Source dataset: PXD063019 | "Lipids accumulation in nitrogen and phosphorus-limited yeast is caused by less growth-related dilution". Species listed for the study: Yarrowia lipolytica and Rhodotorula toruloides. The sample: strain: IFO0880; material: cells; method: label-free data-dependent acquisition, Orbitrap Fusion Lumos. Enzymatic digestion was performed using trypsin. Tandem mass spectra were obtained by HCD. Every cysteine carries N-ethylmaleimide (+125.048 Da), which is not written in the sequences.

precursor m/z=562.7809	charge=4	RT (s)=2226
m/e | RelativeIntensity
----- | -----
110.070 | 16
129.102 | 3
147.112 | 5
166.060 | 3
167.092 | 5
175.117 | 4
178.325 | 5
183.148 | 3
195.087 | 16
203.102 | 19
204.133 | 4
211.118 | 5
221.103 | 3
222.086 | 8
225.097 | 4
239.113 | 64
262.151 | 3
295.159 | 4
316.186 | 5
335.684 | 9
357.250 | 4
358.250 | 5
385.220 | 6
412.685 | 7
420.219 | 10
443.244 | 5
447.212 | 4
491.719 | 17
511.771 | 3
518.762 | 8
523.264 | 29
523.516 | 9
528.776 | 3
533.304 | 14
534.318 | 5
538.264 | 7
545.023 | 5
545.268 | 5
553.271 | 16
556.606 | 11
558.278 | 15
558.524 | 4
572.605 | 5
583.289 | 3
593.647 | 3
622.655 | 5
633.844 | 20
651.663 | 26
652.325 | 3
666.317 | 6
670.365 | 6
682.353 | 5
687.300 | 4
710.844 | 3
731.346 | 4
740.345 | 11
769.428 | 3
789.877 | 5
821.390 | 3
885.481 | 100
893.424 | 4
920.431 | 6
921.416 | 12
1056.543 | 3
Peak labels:
* 175.117 = y1 +R
* 262.151 = y2 +S
* 420.219 = y4 +SA
* 533.304 = y5 +L
* 670.365 = y6 +H
* 335.684 = y6(2+)
* 769.428 = y7 +V
* 385.220 = y7(2+)
* 1056.543 = y10 +GTE
* 528.776 = y10(2+)
* 633.844 = y12(2+) +PL
* 593.647 = y17(3+)
* 622.655 = y18(3+) +S
* 651.663 = y19(3+) +S
* 523.264 = y20(4+) +H
* 545.023 = y21(4+) +S
* 491.719 = b10(2+)
* 740.345 = b15(2+)
* 789.877 = b16(2+) +V
* 572.605 = b17(3+) +H
* 682.353 = y13-H2O(2+)
* 731.346 = b15-H2O(2+)
* 558.278 = p-H2O(4+)
* 558.524 = p-NH3(4+)
* 110.070 = immonium H
* 523.516 = y20(4+) iso1
Suggested sequence: ASHSSSGRPDPLGTEVHLSASR
Match confidence: high, 99%
Close rivals: n/a
Modified residues: none
Chemical formula: C92H150N32O34
Precursor error: -2.1 ppm
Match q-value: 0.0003
Residues the ladder does not order: S6-D10, P11-L12, G13-E15, S19-A20